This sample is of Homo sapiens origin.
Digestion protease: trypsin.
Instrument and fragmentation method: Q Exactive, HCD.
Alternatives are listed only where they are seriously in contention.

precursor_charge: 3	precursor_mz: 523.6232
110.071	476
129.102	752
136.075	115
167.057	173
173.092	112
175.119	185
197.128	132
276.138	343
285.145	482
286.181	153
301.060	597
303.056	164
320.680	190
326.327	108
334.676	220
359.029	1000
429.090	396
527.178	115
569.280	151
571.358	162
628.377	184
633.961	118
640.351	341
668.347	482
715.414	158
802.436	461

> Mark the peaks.
| m/z | ion |
|---|---|
| 175.119 | y1 +R |
| 571.358 | y5 |
| 286.181 | y5++ |
| 628.377 | y6 +G |
| 715.414 | y7 +S |
| 802.436 | y8 +S |
| 569.280 | b5 |
| 285.145 | b5++ |
| 668.347 | b6 +V |
| 334.676 | b6++ |
| 276.138 | b5-H2O++ |
| 640.351 | a6 |
| 110.071 | H immonium |

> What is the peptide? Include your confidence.
SRHTSVVSSGPSVLR
Estimated confidence: firm, 99%
Also possible: none in contention

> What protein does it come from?
Nuclear receptor corepressor 1 (NCOR1, O75376), residues 1446 to 1460.

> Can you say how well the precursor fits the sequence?
The calculated m/z comes out at 523.6216, for an error of +3.0 ppm.

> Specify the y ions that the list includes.
y1, y5, y6, y7 and y8.

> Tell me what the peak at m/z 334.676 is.
m/z 334.676: b6++, the first 6 residues (SRHTSV), charge 2+.